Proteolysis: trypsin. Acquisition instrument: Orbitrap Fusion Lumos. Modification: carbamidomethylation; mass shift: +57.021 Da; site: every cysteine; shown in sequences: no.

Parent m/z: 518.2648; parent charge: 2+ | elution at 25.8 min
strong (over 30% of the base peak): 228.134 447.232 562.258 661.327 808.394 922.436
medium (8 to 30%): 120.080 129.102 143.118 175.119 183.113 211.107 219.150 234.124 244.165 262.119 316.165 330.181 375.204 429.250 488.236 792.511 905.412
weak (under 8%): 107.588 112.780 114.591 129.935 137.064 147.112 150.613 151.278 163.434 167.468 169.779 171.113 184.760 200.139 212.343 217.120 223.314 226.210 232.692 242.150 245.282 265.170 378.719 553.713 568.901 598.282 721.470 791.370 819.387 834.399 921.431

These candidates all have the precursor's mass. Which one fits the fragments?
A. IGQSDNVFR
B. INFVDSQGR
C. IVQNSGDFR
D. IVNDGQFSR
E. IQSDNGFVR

Candidate B.

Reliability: 99%
Explained peaks: y(7) at 808.39; y(5) at 562.26; y(6) at 661.33; b(2) at 228.13; y(4) at 447.23; y(8) at 922.44; b(2)-NH3 at 211.11; imm(F) at 120.08; b(3) at 375.20; y(1) at 175.12; y(8)-NH3 at 905.41; int(NF) at 262.12; int(NF-CO) at 234.12; a(2) at 200.14; y(7)-NH3 at 791.37